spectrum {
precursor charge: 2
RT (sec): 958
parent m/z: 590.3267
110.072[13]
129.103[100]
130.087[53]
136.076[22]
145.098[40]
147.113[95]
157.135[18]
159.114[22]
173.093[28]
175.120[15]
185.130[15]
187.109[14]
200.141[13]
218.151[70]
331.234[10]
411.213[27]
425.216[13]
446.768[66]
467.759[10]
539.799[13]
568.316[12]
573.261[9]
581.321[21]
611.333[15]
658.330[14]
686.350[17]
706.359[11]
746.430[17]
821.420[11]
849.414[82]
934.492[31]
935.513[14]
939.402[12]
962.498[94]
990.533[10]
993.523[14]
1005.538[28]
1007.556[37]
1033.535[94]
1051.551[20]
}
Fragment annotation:
147.113 → y1+ +K
218.151 → y2+ +A
331.234 → y3+ +L
446.768 → y7++
1007.556 → y8+ +D
539.799 → y9++ +A
173.093 → b2+ +TA
573.261 → b5+ +DER
686.350 → b6+ +L
849.414 → b7+ +Y
962.498 → b8+ +L
1033.535 → b9+ +A
129.103 → y1-H2O+
130.087 → y1-NH3+
200.141 → y2-H2O+
990.533 → y8-NH3+
145.098 → a2+
821.420 → a7+
1005.538 → a9+
581.321 → prec-H2O++
157.135 → int. LA-CO
185.130 → int. LA
136.076 → Y immonium
Sequences that fit:
1. TADERLYLAK (confidence 99%)
Elemental formula: C52H86N14O17; Calculated mass: 1178.6295 Da; Precursor mass error: +7.9 ppm; Backbone bonds with an ion: 8 of 9; Protein: Diguanylate cyclase (GGDEF) domain-containing protein (SAMN02745219_01212, A0A1M6EIT5); Protein positions: 366-375

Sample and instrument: Origin (species): Desulfofundulus sp. TPOSR. Conditions of this sample: strain: TPOSR (DSM 110707); genome: GCF_011393055.1; material: cells; treatment: lactate (20 mM) as electron donor; time: mid-exponential phase. Proteolysis was carried out with trypsin. Run on Orbitrap Exploris 480, fragmented with HCD.